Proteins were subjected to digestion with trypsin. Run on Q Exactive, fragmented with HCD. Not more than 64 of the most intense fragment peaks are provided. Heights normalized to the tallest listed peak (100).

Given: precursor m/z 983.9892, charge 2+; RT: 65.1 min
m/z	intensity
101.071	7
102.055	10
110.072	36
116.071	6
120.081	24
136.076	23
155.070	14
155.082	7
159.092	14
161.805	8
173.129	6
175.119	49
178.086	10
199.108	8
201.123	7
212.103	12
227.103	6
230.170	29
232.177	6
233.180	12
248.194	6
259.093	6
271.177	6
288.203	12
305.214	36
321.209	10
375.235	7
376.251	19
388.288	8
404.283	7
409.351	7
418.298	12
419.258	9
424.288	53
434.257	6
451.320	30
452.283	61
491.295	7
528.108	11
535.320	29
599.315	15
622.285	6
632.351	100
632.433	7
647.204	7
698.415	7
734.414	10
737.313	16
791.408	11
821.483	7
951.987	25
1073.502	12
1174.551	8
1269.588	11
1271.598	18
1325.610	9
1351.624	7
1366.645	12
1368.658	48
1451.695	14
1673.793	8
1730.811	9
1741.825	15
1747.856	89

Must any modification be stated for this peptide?
Yes, it is modified: a TMTpro tag on the N-terminus and oxidation on M2.

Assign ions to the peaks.
632.351 [y5], 452.283 [b1], 424.288 [a1], 175.119 [y1], 1368.658 [y11], 305.214 [cleaved tag], 535.320 [b2-64], 951.987 [precursor-64^2+], 120.081 [F immonium], 136.076 [Y immonium], 1271.598 [y10], 737.313 [int. PPTYYD], 599.315 [b2], 1451.695 [y12-64], 159.092 [W immonium], 1073.502 [y8], 288.203 [y2], 1174.551 [y9], 199.108 [int. PT], 1351.624 [y11-17], 201.123 [int. SL], 375.235 [y3], 173.129 [int. SL-28], 271.177 [y2-17], 622.285 [int. PPTYY]

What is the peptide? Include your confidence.
[TMTpro]-FM[Oxidation]PPTYYDAWSLR, probability 99%

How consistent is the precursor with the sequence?
Taking 983.9883 as the calculated m/z, the error equals +1.0 ppm.

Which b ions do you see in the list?
b1 and b2.

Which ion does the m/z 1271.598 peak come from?
The m/z 1271.598 peak is y10, meaning the last 10 residues (PTYYDAWSLR), charge 1+.